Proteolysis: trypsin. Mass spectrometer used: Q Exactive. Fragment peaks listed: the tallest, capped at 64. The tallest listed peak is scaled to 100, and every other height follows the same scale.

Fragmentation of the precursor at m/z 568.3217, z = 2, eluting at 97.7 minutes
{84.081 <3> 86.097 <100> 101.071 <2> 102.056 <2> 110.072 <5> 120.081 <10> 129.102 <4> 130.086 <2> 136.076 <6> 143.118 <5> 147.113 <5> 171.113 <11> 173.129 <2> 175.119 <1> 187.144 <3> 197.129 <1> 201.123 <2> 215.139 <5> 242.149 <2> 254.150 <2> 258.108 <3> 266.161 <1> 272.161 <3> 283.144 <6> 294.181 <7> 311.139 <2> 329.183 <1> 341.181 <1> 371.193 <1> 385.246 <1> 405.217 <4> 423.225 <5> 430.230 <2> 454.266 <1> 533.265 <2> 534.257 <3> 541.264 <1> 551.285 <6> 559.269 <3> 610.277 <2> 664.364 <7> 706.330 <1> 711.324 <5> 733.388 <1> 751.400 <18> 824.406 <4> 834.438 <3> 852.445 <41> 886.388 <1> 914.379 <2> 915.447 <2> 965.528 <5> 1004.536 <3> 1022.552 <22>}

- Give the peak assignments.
  * 84.081 = Imm-K-NH3
* 86.097 = Imm-L/I
* 101.071 = Imm-Q
* 102.056 = Imm-E
* 120.081 = Imm-F
* 129.102 = y1-H2O
* 130.086 = y1-NH3
* 143.118 = a2
* 147.113 = y1
* 171.113 = b2
* 173.129 = internal-SL-CO
* 187.144 = internal-IT-CO
* 197.129 = internal-IT-H2O
* 201.123 = internal-SL
* 215.139 = internal-IT
* 242.149 = internal-LQ
* 254.150 = internal-GIT-H2O
* 258.108 = internal-QE
* 272.161 = internal-GIT
* 294.181 = y2
* 329.183 = internal-SLQ
* 371.193 = internal-LQE
* 385.246 = b4
* 405.217 = y3-H2O
* 423.225 = y3
* 430.230 = internal-TSLQ
* 454.266 = b5-H2O
* 533.265 = y4-H2O
* 534.257 = y4-NH3
* 551.285 = y4
* 664.364 = y5
* 733.388 = y6-H2O
* 751.400 = y6
* 834.438 = y7-H2O
* 852.445 = y7
* 965.528 = y8
* 1004.536 = y9-H2O
* 1022.552 = y9

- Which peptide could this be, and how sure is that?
  LGITSLQEFK (99%)

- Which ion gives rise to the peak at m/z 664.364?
  Identity of m/z 664.364: y5 - the last 5 residues (LQEFK), charge 1+.

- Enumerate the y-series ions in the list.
  y1, y2, y3, y4, y5, y6, y7, y8 and y9.